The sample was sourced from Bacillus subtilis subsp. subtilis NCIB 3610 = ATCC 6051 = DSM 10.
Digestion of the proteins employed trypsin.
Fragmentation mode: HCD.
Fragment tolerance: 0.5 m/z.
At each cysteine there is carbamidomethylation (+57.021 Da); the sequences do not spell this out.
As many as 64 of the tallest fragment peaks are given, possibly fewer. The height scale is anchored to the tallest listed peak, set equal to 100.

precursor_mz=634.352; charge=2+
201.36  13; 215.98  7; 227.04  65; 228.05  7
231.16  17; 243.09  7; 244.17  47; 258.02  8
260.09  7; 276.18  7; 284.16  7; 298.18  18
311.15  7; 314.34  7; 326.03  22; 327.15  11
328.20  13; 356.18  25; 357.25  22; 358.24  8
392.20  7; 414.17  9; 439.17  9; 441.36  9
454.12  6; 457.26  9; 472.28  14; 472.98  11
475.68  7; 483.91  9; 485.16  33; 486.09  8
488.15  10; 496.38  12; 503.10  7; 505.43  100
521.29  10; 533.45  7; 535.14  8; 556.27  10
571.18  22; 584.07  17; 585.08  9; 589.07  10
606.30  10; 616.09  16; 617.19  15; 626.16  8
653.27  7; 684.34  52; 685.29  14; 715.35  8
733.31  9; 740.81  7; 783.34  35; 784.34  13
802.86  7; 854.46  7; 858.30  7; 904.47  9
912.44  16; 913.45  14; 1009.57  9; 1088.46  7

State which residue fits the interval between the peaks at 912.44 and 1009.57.
The gap amounts to 97.13; the matching residue is proline (P) at residue mass 97.05.

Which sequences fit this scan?
[-17.0265]-QFPEVLVDLPK (prob. 99%)

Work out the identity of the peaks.
y2-NH3+ at 227.04, a2+ at 231.16, y2+ at 244.17, a3+ at 328.20, b3+ at 356.18, y7++ at 392.20, y4-H2O+ at 454.12, a4+ or y8++ at 457.26, y4+ at 472.28, b4+ at 485.16, b4+ M+1 at 486.09, y9++ at 505.43, y5+ at 571.18, b5+ at 584.07, y6+ at 684.34, y6+ M+1 at 685.29, y7+ at 783.34, y7+ M+1 at 784.34, y8+ at 912.44, y9+ at 1009.57